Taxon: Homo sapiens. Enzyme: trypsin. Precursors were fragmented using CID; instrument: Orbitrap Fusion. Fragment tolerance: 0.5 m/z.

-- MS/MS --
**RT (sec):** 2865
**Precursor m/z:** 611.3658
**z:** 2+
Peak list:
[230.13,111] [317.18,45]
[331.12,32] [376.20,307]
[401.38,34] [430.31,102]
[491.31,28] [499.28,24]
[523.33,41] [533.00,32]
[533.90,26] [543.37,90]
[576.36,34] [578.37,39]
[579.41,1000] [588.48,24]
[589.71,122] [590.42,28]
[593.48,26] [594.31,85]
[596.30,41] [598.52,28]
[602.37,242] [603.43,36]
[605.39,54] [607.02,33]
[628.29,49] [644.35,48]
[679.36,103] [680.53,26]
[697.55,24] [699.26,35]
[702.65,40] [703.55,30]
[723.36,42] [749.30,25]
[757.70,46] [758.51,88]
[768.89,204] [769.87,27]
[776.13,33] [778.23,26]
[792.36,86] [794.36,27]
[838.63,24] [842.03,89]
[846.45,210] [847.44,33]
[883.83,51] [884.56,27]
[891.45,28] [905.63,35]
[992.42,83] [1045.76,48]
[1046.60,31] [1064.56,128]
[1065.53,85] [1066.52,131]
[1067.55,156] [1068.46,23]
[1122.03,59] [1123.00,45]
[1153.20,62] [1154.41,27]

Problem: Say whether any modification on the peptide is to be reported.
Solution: Yes, it is modified: a TMT 6/10/11-plex tag on the N-terminus and a TMT 6/10/11-plex tag on K7.

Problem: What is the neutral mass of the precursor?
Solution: (m/z − 1.00728) × 2 = 1220.717 Da.

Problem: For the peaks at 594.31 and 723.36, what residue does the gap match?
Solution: A residue mass of 129.04, that of glutamate (E), matches the observed gap of 129.05.

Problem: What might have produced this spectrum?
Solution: (tmt)-TPAEFAK(tmt)
Chance of being right: 95%

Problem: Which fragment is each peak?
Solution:
* 376.20 = y1
* 602.37 = p-H2O++
* 846.45 = b6
* 430.31 = y2-NH3
* 594.31 = y3
* 628.29 = b4
* 723.36 = y4
* 576.36 = y3-H2O
* 847.44 = b6 iso1
* 331.12 = b1
* 891.45 = y6
* 794.36 = y5
* 499.28 = b3

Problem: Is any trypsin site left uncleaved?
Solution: None present.